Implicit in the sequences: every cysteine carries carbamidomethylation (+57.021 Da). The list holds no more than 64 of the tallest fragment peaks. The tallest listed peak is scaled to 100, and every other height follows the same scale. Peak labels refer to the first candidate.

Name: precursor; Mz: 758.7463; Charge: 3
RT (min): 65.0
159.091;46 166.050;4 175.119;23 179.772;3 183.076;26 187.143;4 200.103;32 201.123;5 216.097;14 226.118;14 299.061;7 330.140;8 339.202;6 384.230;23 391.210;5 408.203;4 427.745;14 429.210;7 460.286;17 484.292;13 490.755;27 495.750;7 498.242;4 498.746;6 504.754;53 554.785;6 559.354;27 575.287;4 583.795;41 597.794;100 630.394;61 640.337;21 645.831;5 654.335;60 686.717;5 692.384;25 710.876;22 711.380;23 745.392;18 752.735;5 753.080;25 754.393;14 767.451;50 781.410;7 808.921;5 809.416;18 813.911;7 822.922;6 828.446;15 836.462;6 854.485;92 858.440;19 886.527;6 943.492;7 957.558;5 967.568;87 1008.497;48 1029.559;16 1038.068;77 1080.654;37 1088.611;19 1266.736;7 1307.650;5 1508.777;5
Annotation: 175.119 = y1 +R, 460.286 = y4 +ALT, 559.354 = y5 +V, 630.394 = y6 +A, 767.451 = y7 +H, 384.230 = y7(2+), 854.485 = y8 +S, 427.745 = y8(2+), 967.568 = y9 +L, 484.292 = y9(2+), 1080.654 = y10 +I, 1266.736 = y11 +W, 1038.068 = y17(2+), 692.384 = y17(3+), 200.103 = b2 +AQ, 1008.497 = b8, 504.754 = b8(2+), 597.794 = b9(2+) +W, 654.335 = b10(2+) +I, 710.876 = b11(2+) +L, 754.393 = b12(2+) +S, 822.922 = b13(2+) +H, 858.440 = b14(2+) +A, 943.492 = b16(2+) +VA, 1029.559 = y17-NH3(2+), 183.076 = b2-NH3, 495.750 = b8-H2O(2+), 745.392 = b12-H2O(2+), 813.911 = b13-H2O(2+), 201.123 = LS internal, 226.118 = QP internal, 339.202 = QPI internal, 159.091 = W immonium, 711.380 = b11(2+) iso1
Likeliest peptide: AQPIRW[Dioxidation]SHWILSHAVALTR (confidence 80%)
Neutral mass: 2273.217 Da

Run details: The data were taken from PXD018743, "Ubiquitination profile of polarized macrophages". organism=Mus musculus. Conditions of this sample: material: macrophages; treatment: lipopolysaccharide; extract: K-ε-GG ubiquitin remnant peptide enrichment. The sample was digested using trypsin. Spectra were recorded on Q Exactive using HCD fragmentation.